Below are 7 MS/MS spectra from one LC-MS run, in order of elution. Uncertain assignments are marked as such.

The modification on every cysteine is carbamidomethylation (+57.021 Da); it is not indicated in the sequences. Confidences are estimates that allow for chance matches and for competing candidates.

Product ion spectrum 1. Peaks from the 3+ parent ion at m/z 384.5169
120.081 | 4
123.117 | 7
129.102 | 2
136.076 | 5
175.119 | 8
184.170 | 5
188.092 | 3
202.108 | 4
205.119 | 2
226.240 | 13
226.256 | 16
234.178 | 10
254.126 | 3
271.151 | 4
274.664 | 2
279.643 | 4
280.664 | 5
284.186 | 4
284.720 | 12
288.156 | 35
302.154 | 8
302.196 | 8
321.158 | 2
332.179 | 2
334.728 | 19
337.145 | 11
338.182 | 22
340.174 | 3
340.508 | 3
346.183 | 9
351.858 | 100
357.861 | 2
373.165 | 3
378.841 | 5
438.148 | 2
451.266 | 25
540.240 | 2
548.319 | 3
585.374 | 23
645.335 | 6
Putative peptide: ET[+79.9663]RHPIYR [0.65] / anything else [0.35]
Labelled peaks:
120.081 | 4 <?>
123.117 | 7 <?>
129.102 | 2 <?>
136.076 | 5 <imm Y>
175.119 | 8 <y1+>
184.170 | 5 <?>
188.092 | 3 <?>
202.108 | 4 <?>
205.119 | 2 <?>
226.240 | 13 <?>
226.256 | 16 <?>
234.178 | 10 <?>
254.126 | 3 <?>
271.151 | 4 <?>
274.664 | 2 <y4++>
279.643 | 4 <?>
280.664 | 5 <?>
284.186 | 4 <?>
284.720 | 12 <?>
288.156 | 35 <?>
302.154 | 8 <b5-H3PO4++>
302.196 | 8 <?>
321.158 | 2 <y2-NH3+>
332.179 | 2 <?>
334.728 | 19 <?>
337.145 | 11 <?>
338.182 | 22 <y2+>
340.174 | 3 <?>
340.508 | 3 <?>
346.183 | 9 <?>
351.858 | 100 <parent-H3PO4+++>
357.861 | 2 <?>
373.165 | 3 <?>
378.841 | 5 <parent-NH3+++>
438.148 | 2 <?>
451.266 | 25 <y3+>
540.240 | 2 <?>
548.319 | 3 <y4+>
585.374 | 23 <?>
645.335 | 6 <?>

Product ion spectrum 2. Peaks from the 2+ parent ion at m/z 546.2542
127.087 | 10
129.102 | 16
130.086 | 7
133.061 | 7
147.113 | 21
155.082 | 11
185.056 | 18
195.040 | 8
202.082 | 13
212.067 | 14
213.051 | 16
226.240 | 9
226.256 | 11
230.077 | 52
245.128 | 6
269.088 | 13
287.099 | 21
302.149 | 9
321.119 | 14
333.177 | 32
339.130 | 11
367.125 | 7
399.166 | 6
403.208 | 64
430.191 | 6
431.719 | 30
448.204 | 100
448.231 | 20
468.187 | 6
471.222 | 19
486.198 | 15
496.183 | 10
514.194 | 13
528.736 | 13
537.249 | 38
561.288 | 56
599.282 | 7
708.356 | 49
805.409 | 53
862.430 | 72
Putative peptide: unidentified

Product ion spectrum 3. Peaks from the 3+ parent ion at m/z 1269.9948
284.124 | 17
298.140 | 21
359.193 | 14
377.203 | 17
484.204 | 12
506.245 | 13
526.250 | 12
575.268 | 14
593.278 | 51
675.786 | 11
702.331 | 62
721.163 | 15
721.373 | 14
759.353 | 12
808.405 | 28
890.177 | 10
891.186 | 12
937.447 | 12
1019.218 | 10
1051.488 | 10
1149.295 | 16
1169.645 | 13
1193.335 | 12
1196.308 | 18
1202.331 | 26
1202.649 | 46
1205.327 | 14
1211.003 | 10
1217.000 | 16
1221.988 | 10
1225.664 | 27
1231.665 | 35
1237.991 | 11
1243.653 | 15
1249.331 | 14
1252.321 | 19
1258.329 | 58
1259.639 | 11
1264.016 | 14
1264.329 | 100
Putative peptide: no peptide assigned

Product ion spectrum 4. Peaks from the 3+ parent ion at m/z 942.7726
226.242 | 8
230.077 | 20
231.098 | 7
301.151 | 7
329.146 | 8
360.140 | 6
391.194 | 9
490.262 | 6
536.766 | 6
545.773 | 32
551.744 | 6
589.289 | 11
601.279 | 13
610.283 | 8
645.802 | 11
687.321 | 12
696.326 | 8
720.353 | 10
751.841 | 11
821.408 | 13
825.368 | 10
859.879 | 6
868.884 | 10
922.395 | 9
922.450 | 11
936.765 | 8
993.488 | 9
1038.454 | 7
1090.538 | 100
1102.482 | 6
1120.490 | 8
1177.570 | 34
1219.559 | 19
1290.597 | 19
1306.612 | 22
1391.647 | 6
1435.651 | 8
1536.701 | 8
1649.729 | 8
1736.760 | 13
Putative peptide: NNVPEHETPTVATEESPATTTEVTDR at M+1 [0.90]
Chemical formula: C116H185N33O49
Labelled peaks:
226.242 | 8 <?>
230.077 | 20 <?>
231.098 | 7 <int. ET>
301.151 | 7 <y5-H2O++>
329.146 | 8 <?>
360.140 | 6 <int. TEE>
391.194 | 9 <y3+>
490.262 | 6 <y4+>
536.766 | 6 <y10-H2O++>
545.773 | 32 <y10++>
551.744 | 6 <b10-NH3++>
589.289 | 11 <y11++>
601.279 | 13 <b11-NH3++>
610.283 | 8 <?>
645.802 | 11 <?>
687.321 | 12 <b13-NH3++>
696.326 | 8 <?>
720.353 | 10 <y6+>
751.841 | 11 <b14-NH3++>
821.408 | 13 <y7+>
825.368 | 10 <?>
859.879 | 6 <b16-NH3++>
868.884 | 10 <?>
922.395 | 9 <?>
922.450 | 11 <y8+>
936.765 | 8 <parent-NH3+++>
993.488 | 9 <y9+>
1038.454 | 7 <?>
1090.538 | 100 <y10+>
1102.482 | 6 <b10-NH3+>
1120.490 | 8 <?>
1177.570 | 34 <y11+>
1219.559 | 19 <?>
1290.597 | 19 <y24-NH3++>
1306.612 | 22 <y12+>
1391.647 | 6 <?>
1435.651 | 8 <y13+>
1536.701 | 8 <y14+>
1649.729 | 8 <?>
1736.760 | 13 <?>

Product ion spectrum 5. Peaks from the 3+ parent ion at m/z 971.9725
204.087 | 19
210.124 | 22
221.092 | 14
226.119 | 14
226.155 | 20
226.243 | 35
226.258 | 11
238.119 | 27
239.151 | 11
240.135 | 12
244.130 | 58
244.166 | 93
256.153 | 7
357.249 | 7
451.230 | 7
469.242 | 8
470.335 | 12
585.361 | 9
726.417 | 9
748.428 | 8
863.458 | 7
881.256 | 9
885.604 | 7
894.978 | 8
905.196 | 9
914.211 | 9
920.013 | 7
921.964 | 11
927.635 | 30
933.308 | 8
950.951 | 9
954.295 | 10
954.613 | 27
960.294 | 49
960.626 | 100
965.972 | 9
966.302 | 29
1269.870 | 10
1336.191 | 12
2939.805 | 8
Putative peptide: no confident match

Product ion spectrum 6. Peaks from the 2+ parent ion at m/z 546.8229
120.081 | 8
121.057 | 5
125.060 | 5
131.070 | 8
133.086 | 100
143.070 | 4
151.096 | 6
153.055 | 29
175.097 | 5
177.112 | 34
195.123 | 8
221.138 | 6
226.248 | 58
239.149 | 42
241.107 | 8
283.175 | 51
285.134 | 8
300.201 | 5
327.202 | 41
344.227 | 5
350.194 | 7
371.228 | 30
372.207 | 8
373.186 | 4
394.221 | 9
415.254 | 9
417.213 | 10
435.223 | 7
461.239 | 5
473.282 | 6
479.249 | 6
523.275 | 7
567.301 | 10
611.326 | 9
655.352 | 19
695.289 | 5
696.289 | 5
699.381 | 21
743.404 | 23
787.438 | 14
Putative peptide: unidentified

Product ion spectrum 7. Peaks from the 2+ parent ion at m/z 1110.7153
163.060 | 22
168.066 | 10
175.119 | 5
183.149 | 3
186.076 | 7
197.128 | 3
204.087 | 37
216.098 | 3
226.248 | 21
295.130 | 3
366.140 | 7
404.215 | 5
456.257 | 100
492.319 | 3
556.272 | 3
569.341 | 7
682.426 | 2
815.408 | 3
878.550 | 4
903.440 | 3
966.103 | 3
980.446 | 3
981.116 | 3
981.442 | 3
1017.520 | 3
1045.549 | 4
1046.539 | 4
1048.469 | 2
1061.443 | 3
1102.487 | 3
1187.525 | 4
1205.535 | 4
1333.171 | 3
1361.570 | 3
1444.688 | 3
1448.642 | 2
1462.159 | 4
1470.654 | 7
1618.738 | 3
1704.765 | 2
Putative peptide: unknown

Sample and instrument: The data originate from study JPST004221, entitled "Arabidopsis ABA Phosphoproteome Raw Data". Sampled organism(s): Arabidopsis thaliana. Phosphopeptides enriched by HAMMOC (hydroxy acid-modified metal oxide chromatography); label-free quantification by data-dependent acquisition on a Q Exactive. Recorded for this sample: strain: Col-0; genotype: wild type; material: shoot; treatment: abscisic acid (ABA); dose: 50 µM; time: 90 min; extract: phosphopeptide enrichment (HAMMOC). Peptides were produced with trypsin as the protease. How were the spectra acquired? On Q Exactive, using HCD.